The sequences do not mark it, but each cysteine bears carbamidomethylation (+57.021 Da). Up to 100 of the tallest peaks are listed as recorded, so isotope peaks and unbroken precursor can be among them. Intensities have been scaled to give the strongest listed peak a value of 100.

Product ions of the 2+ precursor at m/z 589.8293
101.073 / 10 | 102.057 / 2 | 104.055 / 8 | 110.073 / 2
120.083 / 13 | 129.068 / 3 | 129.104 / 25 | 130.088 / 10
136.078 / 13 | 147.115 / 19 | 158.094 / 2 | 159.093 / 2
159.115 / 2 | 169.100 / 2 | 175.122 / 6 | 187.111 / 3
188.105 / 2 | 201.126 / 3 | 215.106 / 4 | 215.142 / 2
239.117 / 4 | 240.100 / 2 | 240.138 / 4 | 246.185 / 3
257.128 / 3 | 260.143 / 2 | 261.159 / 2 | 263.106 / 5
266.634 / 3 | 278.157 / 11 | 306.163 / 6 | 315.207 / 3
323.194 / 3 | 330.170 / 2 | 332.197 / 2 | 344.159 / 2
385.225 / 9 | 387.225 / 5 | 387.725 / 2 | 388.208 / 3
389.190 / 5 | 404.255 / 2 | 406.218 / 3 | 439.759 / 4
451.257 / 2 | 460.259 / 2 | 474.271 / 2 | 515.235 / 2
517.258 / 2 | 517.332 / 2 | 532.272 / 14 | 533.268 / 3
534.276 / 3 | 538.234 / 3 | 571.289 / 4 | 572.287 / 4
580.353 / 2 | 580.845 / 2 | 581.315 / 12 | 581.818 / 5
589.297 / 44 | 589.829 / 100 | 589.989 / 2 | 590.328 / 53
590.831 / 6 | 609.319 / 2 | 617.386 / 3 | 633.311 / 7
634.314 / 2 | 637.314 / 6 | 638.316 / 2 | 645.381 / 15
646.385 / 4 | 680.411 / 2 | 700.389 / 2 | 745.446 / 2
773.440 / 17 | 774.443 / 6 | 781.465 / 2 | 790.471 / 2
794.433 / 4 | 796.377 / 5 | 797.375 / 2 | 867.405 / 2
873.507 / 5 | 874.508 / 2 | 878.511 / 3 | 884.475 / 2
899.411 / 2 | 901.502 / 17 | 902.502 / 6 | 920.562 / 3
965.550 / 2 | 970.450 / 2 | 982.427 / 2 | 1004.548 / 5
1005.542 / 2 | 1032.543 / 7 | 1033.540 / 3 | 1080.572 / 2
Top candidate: RLDFIQQMK
Confidence: high, 99%
Next best: none
Molecular formula: C52H87N15O14S
Calculated mass: 1177.6278 Da
Precursor mass error: +13.8 ppm
Bond coverage: 5 of 8
Protein: DNA repair protein RecN (recN, A0AAW9JNX6)
Measured neutral mass: 1177.644 Da
Order not fixed by the main ion series: R1-D3, F4-I5
Fragment assignments: Imm-Q (101.073), Imm-M (104.055), Imm-F (120.083), y1-H2O (129.104), y1-NH3 (130.088), y1 (147.115), y2 (278.157), b5^2 (323.194), b3 (385.225), b6^2 (387.225), b6^2 M+1 (387.725), y3-H2O (388.208), y3-NH3 (389.190), y3 (406.218), b7^2 (451.257), parent-NH3^2 (581.315), parent-NH3^2 M+1 (581.818), parent^2 (589.829), parent^2 M+1 (590.328), parent^2 M+2 (590.831), a5 (617.386), b5 (645.381), b5 M+1 (646.385), a6 (745.446), b6 (773.440), b6 M+1 (774.443), y6 (794.433), a7 (873.507), a7 M+1 (874.508), b7-NH3 (884.475), b7 (901.502), b7 M+1 (902.502), a8 (1004.548), b8 (1032.543), b8 M+1 (1033.540)
Likely interfering peptide: THNQGVFDAYTPEMR [z=3] - y1 (175.122), b2 (239.117), y2 (306.163), y5 (633.311), b6 (637.314), y6 (796.377), b8 (899.411), b9 (970.450)

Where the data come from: Recorded for this sample: material: bacterial cells; medium: meat simulation medium; time: exponential growth phase. Protease for the digest: trypsin. Instrument: Q Exactive HF-X, HCD.